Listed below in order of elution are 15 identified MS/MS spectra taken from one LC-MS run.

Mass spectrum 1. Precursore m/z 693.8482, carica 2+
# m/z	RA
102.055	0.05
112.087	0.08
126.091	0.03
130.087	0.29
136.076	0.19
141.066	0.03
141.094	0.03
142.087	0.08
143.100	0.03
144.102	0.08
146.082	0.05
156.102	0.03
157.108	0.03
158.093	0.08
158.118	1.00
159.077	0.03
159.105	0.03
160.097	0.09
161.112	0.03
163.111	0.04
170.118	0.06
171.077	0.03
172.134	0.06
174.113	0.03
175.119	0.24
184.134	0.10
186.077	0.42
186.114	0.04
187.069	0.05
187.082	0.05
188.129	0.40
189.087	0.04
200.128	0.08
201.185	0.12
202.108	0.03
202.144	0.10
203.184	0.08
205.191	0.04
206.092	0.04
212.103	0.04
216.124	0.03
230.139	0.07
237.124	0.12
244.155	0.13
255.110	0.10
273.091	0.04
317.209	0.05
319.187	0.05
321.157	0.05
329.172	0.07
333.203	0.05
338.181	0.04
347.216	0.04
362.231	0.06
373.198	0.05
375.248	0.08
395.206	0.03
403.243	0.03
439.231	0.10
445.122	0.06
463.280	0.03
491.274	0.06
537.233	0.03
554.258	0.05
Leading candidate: [iTRAQ8plex]-GEADRDTYR 99%
Annotation: y1 at 175.12; y2 at 338.18; y3 at 439.23; y4 at 554.26; b1 at 362.23; b2 at 491.27; y1-18 at 157.11; y1-17 at 158.09; y2-17 at 321.16; y4-17 at 537.23; a2 at 463.28; imm E at 102.06; imm R-17 at 112.09; imm Y at 136.08

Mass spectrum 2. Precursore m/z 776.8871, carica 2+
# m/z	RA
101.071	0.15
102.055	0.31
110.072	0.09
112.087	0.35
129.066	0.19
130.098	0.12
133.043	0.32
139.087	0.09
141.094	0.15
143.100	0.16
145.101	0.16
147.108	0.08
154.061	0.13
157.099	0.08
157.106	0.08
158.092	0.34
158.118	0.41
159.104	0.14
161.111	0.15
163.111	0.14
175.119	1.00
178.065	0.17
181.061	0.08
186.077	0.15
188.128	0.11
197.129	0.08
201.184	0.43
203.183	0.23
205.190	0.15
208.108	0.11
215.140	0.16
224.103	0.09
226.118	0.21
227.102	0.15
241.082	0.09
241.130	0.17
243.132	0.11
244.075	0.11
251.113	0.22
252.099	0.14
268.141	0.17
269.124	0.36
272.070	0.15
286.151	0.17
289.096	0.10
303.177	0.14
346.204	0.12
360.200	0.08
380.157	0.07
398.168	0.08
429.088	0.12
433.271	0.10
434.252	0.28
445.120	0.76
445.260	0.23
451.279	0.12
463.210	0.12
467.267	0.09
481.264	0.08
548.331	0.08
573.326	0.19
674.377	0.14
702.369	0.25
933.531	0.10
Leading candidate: [iTRAQ8plex]-ERELEEC[Carbamidomethyl]QR 99%
Annotation: y1 at 175.12; y2 at 303.18; y3 at 463.21; b1 at 434.25; b5^2+ at 481.26; y1-18 at 157.11; y1-17 at 158.09; y2-17 at 286.15; b2-17 at 573.33; b3-17 at 702.37; imm Q at 101.07; imm E at 102.06; imm R-17 at 112.09; imm C(cam) at 133.04

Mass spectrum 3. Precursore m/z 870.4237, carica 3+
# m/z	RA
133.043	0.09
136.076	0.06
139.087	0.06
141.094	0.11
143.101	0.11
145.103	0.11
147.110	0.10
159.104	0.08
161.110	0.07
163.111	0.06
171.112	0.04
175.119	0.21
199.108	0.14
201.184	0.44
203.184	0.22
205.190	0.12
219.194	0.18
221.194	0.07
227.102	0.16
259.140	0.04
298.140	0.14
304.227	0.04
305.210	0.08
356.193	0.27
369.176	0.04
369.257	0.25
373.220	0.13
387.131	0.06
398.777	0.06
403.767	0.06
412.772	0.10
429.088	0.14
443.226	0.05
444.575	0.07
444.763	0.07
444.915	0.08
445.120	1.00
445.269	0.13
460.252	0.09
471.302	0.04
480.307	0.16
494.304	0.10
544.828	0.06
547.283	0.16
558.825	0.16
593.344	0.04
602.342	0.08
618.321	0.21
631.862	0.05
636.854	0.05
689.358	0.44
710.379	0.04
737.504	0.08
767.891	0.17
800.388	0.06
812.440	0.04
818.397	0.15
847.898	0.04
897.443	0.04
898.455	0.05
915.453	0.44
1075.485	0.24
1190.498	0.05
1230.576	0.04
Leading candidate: [iTRAQ8plex]-K[iTRAQ8plex]SYESSEDC[Carbamidomethyl]PEAASSPTR 99%
Annotation: y1 at 175.12; y3 at 373.22; y4 at 460.25; y5 at 547.28; y6 at 618.32; y7 at 689.36; y8 at 818.40; y9 at 915.45; y10 at 1075.49; y11 at 1190.50; b1 at 737.50; b1^2+ at 369.26; b2^2+ at 412.77; b3^2+ at 494.30; b4^2+ at 558.83; b5^2+ at 602.34; b7^2+ at 710.38; b8^2+ at 767.89; b9^2+ at 847.90; y2-17 at 259.14; y3-17 at 356.19; y4-17 at 443.23; y8-18 at 800.39; y9-18 at 897.44; b2-18^2+ at 403.77; b5-18^2+ at 593.34; b6-18^2+ at 636.85; internal PT-28 at 171.11; internal PT at 199.11; internal PE at 227.10; internal PEA at 298.14; internal PEAA at 369.18; internal C[Carbamidomethyl]PE at 387.13; imm C(cam) at 133.04; imm Y at 136.08; cleaved tag at 305.21

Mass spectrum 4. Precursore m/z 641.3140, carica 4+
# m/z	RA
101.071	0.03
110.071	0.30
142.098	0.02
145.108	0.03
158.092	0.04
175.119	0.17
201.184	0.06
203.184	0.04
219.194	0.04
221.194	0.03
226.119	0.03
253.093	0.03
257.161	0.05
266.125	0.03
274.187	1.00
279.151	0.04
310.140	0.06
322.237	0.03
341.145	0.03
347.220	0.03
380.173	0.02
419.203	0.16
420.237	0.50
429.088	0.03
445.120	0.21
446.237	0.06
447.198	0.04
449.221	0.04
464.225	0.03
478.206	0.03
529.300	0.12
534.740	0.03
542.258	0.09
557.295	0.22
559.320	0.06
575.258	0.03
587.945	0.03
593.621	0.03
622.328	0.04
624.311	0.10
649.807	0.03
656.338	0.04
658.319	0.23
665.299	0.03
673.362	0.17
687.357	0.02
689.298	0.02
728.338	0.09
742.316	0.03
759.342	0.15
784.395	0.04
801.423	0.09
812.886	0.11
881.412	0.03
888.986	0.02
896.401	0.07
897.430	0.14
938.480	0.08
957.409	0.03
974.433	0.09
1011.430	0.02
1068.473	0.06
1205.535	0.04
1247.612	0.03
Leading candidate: [iTRAQ8plex]-DHPQDFRDPPDHQNLGDVR 99%
Annotation: y1 at 175.12; y2 at 274.19; y4 at 446.24; y5 at 559.32; y6 at 673.36; y7 at 801.42; y8 at 938.48; y11 at 1247.61; y11^2+ at 624.31; b1 at 420.24; b2 at 557.30; b2^2+ at 279.15; b5 at 897.43; b5^2+ at 449.22; b8^2+ at 658.32; b11^2+ at 812.89; b11^3+ at 542.26; b12^2+ at 881.41; b12^3+ at 587.95; y1-17 at 158.09; y2-17 at 257.16; y6-17 at 656.34; y7-17 at 784.40; b8-17^2+ at 649.81; a2 at 529.30; internal PQ at 226.12; internal DH at 253.09; internal HQ at 266.13; internal DPP at 310.14; internal PQD at 341.15; internal HQN at 380.17; internal DFR at 419.20; internal PPDH at 447.20; internal HPQD at 478.21; internal PPDHQ at 575.26; internal PPDHQN at 689.30; internal PQDFRD at 759.34; imm Q at 101.07; imm H at 110.07

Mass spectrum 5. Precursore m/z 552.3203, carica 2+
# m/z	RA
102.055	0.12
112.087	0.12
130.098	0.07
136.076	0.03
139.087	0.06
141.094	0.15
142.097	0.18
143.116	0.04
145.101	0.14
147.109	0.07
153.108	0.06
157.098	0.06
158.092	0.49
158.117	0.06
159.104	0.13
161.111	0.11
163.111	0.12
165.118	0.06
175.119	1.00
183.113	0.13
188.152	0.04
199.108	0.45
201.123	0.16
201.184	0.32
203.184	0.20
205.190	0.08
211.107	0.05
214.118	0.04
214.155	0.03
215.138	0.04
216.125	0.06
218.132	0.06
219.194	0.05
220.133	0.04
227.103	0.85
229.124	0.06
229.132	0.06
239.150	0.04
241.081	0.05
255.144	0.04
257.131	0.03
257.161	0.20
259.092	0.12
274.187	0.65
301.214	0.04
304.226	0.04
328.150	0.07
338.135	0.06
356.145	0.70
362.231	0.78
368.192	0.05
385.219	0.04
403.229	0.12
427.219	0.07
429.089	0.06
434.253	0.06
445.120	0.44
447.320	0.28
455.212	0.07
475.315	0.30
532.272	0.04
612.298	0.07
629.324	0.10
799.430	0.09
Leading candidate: [iTRAQ8plex]-GLPEEVR 99%
Annotation: y1 at 175.12; y2 at 274.19; y3 at 403.23; y4 at 532.27; y5 at 629.32; b1 at 362.23; b2 at 475.32; y1-17 at 158.09; y2-17 at 257.16; y3-18 at 385.22; y5-17 at 612.30; a2 at 447.32; internal PEE-18 at 338.14; internal PEE at 356.15; internal PEEV at 455.21; imm E at 102.06; imm R-17 at 112.09

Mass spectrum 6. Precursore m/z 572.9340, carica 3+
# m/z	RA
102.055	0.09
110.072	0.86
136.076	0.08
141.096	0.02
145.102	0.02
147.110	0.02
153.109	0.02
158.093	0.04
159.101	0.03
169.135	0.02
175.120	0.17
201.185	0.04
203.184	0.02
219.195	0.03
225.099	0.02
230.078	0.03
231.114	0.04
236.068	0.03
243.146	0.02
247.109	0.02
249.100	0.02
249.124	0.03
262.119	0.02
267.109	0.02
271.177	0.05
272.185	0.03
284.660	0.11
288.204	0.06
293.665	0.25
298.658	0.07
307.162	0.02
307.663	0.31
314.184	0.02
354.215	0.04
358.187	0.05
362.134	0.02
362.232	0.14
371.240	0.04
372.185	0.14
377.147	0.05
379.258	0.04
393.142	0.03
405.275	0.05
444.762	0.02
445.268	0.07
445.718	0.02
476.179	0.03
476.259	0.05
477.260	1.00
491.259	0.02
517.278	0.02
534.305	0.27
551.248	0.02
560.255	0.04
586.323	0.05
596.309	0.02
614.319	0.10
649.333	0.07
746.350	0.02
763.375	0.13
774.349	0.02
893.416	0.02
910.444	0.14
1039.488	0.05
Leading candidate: [iTRAQ8plex]-GDHEFNDYM[Oxidation]IR 99%
Annotation: y1 at 175.12; y2 at 288.20; b1 at 362.23; b2 at 477.26; b3 at 614.32; b3^2+ at 307.66; b4^2+ at 372.19; b5^2+ at 445.72; b7^2+ at 560.26; y1-17 at 158.09; y2-17 at 271.18; y3-64 at 371.24; y4-64 at 534.31; y5-64 at 649.33; y6-64 at 763.38; y7-64 at 910.44; y8-64 at 1039.49; b3-18 at 596.31; b3-18^2+ at 298.66; b7-18^2+ at 551.25; a3 at 586.32; internal ND at 230.08; internal HE-18 at 249.10; internal FN at 262.12; internal HE at 267.11; internal FND at 377.15; internal NDY at 393.14; imm E at 102.06; imm H at 110.07; imm Y at 136.08

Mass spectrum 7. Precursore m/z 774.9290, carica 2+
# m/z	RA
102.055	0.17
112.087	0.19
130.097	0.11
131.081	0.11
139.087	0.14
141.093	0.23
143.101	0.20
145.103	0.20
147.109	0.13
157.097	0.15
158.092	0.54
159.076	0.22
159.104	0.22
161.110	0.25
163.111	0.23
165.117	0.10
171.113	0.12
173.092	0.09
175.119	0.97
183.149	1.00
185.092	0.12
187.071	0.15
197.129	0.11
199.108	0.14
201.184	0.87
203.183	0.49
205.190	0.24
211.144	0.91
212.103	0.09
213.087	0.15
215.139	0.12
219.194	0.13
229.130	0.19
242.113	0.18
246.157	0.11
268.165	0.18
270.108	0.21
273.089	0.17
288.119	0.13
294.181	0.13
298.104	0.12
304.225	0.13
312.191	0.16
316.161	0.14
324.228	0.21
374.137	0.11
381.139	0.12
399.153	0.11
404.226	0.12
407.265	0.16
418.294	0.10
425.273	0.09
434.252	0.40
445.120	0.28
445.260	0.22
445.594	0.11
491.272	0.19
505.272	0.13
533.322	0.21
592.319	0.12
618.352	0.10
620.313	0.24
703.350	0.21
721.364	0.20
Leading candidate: [iTRAQ8plex]-EGETPLLTASAR 99%
Annotation: y1 at 175.12; y2 at 246.16; y4 at 404.23; y5 at 505.27; y6 at 618.35; b1 at 434.25; b2 at 491.27; b3 at 620.31; b4 at 721.36; y1-17 at 158.09; y2-17 at 229.13; y3-17 at 316.16; b4-18 at 703.35; a3 at 592.32; internal GET-18 at 270.11; internal GET at 288.12; internal TPL-18 at 294.18; internal TPL at 312.19; internal PLL at 324.23; internal TPLL at 425.27; imm E at 102.06; imm R-17 at 112.09

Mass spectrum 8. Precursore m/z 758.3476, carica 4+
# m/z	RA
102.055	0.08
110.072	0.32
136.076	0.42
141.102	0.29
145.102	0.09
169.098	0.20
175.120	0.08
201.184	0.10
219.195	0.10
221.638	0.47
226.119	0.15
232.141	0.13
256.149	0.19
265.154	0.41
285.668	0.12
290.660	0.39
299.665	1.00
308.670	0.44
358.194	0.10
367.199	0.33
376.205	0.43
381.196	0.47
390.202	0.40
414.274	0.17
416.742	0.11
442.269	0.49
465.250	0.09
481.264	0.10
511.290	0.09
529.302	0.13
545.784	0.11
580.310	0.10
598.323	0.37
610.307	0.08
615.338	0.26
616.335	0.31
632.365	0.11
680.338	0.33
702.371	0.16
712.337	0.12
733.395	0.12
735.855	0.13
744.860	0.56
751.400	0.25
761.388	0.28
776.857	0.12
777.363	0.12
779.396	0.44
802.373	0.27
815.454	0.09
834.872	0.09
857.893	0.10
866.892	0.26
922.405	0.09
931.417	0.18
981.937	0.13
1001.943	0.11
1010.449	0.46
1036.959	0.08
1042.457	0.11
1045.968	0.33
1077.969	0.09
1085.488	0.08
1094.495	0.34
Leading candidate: [iTRAQ8plex]-HSSYPAGTEEDEGM[Oxidation]EEELSPFRGR 99%
Annotation: y1 at 175.12; y2 at 232.14; y5 at 632.37; y7^2+ at 416.74; y8^2+ at 481.26; y9^2+ at 545.78; y10^2+ at 610.31; y12^2+ at 712.34; y13^2+ at 776.86; y18^2+ at 1042.46; y19^2+ at 1077.97; b1 at 442.27; b1^2+ at 221.64; b2 at 529.30; b2^2+ at 265.15; b3 at 616.34; b3^2+ at 308.67; b4 at 779.40; b4^2+ at 390.20; y5-17 at 615.34; y6-17 at 702.37; y7-17 at 815.45; y12-64^2+ at 680.34; y13-64^2+ at 744.86; y18-64^2+ at 1010.45; y19-64^2+ at 1045.97; b2-18 at 511.29; b2-18^2+ at 256.15; b3-18 at 598.32; b3-18^2+ at 299.67; b4-18 at 761.39; b4-18^2+ at 381.20; a1 at 414.27; a4 at 751.40; internal PA-28 at 141.10; internal PA at 169.10; internal PAG at 226.12; imm E at 102.06; imm H at 110.07; imm Y at 136.08; y13^2+ isotope at 777.36

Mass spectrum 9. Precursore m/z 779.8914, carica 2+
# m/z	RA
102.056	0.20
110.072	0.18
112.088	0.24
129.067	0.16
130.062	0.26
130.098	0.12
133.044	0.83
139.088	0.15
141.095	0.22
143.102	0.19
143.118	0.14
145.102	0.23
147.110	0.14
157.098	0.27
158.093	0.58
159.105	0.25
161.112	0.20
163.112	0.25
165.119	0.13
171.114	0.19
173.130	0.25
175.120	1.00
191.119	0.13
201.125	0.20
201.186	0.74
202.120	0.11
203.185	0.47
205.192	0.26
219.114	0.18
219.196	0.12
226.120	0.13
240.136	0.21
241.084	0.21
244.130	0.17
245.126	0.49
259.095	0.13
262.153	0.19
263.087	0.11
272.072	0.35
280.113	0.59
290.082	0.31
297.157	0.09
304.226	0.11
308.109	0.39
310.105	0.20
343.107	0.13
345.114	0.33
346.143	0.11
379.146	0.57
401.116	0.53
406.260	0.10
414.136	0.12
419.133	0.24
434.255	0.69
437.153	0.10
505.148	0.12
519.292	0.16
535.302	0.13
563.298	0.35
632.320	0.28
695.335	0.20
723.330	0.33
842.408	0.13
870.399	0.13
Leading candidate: [iTRAQ8plex]-EEC[Carbamidomethyl]FAVGSLSR 99%
Annotation: y1 at 175.12; y2 at 262.15; y5 at 519.29; b1 at 434.26; b2 at 563.30; b3 at 723.33; b4 at 870.40; y1-17 at 158.09; y2-17 at 245.13; a1 at 406.26; a2 at 535.30; a3 at 695.34; a4 at 842.41; internal VGS-18 at 226.12; internal VGS at 244.13; internal C[Carbamidomethyl]FA at 379.15; internal EC[Carbamidomethyl]F-18 at 419.13; internal EC[Carbamidomethyl]F at 437.15; imm E at 102.06; imm R-17 at 112.09; imm C(cam) at 133.04

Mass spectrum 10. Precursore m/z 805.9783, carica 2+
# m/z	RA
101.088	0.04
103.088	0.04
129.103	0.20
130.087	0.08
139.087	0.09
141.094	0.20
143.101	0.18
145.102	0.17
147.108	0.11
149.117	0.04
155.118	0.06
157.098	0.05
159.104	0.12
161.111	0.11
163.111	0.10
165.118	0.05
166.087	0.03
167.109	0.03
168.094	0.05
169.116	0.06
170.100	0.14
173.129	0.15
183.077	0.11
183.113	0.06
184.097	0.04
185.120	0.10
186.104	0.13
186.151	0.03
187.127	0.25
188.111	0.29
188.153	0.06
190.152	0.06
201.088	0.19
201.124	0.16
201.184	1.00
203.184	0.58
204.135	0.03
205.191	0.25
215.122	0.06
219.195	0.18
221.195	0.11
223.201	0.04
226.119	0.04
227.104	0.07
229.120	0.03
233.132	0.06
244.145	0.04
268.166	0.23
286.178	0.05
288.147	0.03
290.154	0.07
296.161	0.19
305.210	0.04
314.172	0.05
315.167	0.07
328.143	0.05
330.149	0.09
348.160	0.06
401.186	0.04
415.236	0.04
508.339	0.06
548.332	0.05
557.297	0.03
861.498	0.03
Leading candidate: [Acetyl]-ASLK[iTRAQ8plex]DLEGK[iTRAQ8plex] 90%
Annotation: y2 at 508.34; b2 at 201.09; b3 at 314.17; b5 at 861.50; b2-18 at 183.08; b3-18 at 296.16; a3 at 286.18; cleaved tag at 305.21

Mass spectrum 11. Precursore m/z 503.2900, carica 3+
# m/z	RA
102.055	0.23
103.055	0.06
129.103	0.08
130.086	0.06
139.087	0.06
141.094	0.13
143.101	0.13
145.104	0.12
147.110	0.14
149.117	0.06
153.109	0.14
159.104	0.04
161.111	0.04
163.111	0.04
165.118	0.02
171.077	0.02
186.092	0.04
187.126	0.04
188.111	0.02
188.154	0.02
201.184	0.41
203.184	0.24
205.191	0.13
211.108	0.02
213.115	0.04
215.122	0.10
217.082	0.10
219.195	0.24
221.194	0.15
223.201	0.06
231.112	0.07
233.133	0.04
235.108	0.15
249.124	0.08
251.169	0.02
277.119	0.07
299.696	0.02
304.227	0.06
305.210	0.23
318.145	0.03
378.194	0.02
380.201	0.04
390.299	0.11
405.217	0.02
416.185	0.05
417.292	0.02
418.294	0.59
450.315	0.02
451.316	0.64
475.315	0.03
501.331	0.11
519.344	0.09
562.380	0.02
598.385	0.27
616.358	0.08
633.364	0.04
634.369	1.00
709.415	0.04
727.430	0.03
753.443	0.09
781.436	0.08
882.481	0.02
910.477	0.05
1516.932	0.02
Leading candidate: [iTRAQ8plex]-ITDFEFK[iTRAQ8plex] 99%
Annotation: y1 at 451.32; y2 at 598.39; y2^2+ at 299.70; y3 at 727.43; b1 at 418.29; b2 at 519.34; b3 at 634.37; b4 at 781.44; b5 at 910.48; y3-18 at 709.42; b2-18 at 501.33; b3-18 at 616.36; a1 at 390.30; a4 at 753.44; a5 at 882.48; internal TD at 217.08; internal FE-28 at 249.12; internal FE at 277.12; imm E at 102.06; cleaved tag at 305.21

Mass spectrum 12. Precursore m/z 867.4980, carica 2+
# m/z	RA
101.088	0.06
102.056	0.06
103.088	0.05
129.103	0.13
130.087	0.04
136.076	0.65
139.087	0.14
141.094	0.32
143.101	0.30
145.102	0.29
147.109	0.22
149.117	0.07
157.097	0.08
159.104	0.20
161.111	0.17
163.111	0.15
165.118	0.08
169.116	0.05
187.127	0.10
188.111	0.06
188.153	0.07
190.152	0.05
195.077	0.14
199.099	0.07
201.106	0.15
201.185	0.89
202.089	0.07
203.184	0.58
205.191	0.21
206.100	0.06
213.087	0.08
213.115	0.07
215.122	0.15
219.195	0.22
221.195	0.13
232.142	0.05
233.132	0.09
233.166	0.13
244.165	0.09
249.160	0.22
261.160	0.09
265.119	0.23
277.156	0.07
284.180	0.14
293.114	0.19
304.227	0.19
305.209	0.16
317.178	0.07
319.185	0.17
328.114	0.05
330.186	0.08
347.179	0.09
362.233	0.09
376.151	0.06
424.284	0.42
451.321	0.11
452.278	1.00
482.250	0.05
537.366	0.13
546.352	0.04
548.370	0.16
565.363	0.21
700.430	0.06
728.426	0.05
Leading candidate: [iTRAQ8plex]-FLYETDIPK[iTRAQ8plex] 99%
Annotation: y1 at 451.32; y2 at 548.37; b1 at 452.28; b2 at 565.36; b3 at 728.43; a1 at 424.28; a2 at 537.37; a3 at 700.43; imm E at 102.06; imm Y at 136.08; cleaved tag at 305.21

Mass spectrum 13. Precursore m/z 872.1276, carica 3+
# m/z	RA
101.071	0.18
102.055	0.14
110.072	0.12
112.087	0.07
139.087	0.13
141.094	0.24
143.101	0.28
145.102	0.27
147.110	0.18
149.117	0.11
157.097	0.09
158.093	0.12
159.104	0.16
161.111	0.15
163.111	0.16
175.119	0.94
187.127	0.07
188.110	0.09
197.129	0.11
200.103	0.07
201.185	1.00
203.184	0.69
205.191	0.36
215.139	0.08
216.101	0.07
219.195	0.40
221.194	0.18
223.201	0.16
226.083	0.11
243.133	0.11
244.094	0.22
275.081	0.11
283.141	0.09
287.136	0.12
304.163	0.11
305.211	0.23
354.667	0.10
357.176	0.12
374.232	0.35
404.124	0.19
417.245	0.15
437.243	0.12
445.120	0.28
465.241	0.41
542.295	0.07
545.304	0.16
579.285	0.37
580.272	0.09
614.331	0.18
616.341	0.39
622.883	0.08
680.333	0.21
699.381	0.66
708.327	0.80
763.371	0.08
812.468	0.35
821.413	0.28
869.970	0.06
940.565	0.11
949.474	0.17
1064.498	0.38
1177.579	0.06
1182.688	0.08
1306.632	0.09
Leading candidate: [iTRAQ8plex]-C[Carbamidomethyl]NELQDIEK[iTRAQ8plex]IM[Oxidation]AQIER 99%
Annotation: y1 at 175.12; y2 at 304.16; y3 at 417.25; y4 at 545.30; y5 at 616.34; y6 at 763.37; b1 at 465.24; b2 at 579.29; b3 at 708.33; b4 at 821.41; b5 at 949.47; b6 at 1064.50; b7 at 1177.58; b8 at 1306.63; b9^2+ at 869.97; y1-17 at 158.09; y2-17 at 287.14; y6-64 at 699.38; y7-64 at 812.47; a1 at 437.24; a3 at 680.33; internal NEL at 357.18; imm Q at 101.07; imm E at 102.06; imm R-17 at 112.09; cleaved tag at 305.21

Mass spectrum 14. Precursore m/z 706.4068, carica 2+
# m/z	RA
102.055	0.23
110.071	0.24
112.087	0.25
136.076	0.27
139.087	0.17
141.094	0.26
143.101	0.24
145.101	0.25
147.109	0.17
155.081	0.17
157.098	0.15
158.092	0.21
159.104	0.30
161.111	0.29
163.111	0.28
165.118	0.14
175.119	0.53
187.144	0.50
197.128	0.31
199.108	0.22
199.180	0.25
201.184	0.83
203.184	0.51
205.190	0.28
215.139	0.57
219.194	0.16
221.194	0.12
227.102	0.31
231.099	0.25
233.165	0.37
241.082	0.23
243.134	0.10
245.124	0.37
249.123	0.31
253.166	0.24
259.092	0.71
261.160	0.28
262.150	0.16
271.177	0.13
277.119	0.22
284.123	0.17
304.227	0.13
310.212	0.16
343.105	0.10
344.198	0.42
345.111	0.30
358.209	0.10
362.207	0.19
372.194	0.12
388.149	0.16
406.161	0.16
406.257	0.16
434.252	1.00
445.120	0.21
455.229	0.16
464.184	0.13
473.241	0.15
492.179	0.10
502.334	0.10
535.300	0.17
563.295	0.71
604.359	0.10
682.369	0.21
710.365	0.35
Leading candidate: [iTRAQ8plex]-EEFLTLIRS 98%
Annotation: y2 at 262.15; b1 at 434.25; b2 at 563.30; b3 at 710.37; y2-17 at 245.12; y3-17 at 358.21; a1 at 406.26; a2 at 535.30; a3 at 682.37; imm E at 102.06; imm R-17 at 112.09

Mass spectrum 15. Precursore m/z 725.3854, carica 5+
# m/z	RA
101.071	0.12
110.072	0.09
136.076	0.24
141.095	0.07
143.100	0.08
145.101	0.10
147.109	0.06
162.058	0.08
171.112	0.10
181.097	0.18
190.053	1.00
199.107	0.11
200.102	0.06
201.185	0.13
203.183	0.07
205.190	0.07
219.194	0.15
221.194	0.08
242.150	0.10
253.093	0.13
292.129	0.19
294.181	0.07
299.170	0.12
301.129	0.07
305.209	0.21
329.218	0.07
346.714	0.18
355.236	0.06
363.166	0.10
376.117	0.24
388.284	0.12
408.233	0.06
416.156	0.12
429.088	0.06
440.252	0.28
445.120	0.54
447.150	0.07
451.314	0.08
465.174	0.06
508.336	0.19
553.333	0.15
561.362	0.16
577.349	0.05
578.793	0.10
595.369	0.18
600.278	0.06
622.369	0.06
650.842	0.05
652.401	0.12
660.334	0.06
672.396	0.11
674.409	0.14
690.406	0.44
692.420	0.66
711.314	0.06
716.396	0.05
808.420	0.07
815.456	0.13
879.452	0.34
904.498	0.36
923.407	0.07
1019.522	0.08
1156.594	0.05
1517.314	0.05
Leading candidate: [Acetyl]-M[Oxidation]EGAK[iTRAQ8plex]PTLQLVYQAVQALYHDPDPSGK[iTRAQ8plex] 99%
Annotation: y1 at 451.31; y2 at 508.34; y3 at 595.37; y4 at 692.42; y4^2+ at 346.71; y6 at 904.50; y7 at 1019.52; y8 at 1156.59; y8^2+ at 578.79; y9^2+ at 660.33; b1 at 190.05; b3 at 376.12; b4 at 447.15; b5 at 879.45; b10^2+ at 716.40; y3-18 at 577.35; y4-18 at 674.41; b5-64 at 815.46; b9-18^2+ at 650.84; a1 at 162.06; internal AV at 171.11; internal PT-18 at 181.10; internal PT at 199.11; internal QA at 200.10; internal LQ at 242.15; internal HD at 253.09; internal YQ at 292.13; internal QAV at 299.17; internal YH at 301.13; internal LQL at 355.24; internal YQA at 363.17; internal YHD at 416.16; internal PTLQ at 440.25; internal HDPD at 465.17; internal PTLQL at 553.33; internal GAK[iTRAQ8plex] at 561.36; internal PTLQLV at 652.40; internal EGAK[iTRAQ8plex] at 690.41; imm Q at 101.07; imm H at 110.07; imm Y at 136.08; cleaved tag at 305.21

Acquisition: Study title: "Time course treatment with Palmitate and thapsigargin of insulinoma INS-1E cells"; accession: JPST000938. Sampled organism(s): Rattus rattus. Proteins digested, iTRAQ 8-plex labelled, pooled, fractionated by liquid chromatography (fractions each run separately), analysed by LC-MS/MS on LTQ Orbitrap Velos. The protease here was trypsin. The measurements used LTQ Orbitrap Velos as the mass spectrometer and HCD for fragmentation.